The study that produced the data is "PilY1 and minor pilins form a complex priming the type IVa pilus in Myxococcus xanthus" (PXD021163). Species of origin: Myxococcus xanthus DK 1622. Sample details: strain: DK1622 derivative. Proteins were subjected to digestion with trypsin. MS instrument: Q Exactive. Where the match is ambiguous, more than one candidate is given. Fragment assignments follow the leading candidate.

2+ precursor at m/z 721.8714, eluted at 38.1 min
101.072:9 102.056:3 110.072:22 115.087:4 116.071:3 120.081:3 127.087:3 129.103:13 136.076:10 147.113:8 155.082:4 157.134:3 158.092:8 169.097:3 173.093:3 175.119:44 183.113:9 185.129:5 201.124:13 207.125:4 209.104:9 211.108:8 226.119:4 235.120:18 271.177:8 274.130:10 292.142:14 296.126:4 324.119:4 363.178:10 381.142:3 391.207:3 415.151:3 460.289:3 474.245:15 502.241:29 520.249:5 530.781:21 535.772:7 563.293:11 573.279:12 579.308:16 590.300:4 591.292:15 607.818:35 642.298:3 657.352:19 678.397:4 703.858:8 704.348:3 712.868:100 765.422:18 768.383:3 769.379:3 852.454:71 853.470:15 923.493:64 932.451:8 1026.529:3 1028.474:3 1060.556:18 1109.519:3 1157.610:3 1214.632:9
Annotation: 175.119 (y1 +R), 460.289 (y4 +TAI), 678.397 (y6 +FA), 765.422 (y7 +S), 852.454 (y8 +S), 923.493 (y9 +A), 1060.556 (y10 +H), 530.781 (y10^2+), 1157.610 (y11 +P), 579.308 (y11^2+), 1214.632 (y12 +G), 607.818 (y12^2+), 657.352 (y13^2+ +V), 520.249 (b5), 591.292 (b6 +A), 158.092 (y1-NH3), 271.177 (y2-NH3), 211.108 (b2-H2O), 502.241 (b5-H2O), 573.279 (b6-H2O), 102.056 (a1), 201.124 (a2), 563.293 (a6), 712.868 (parent-H2O^2+), 127.087 (GP-CO internal), 155.082 (GP internal), 157.134 (AI-CO internal), 173.093 (AT internal), 185.129 (AI internal), 207.125 (PH-CO internal), 209.104 (HA internal), 235.120 (PH internal), 292.142 (GPH internal), 363.178 (GPHA internal), 391.207 (VGPH internal), 110.072 (imm. H), 120.081 (imm. F)
Peptide call: EVGPHASSFATAIR
Estimated probability: 99%
Close rivals: none found
Chemical formula: C63H99N19O20
Share of listed intensity explained: 79%
Observed mass: 1441.728 Da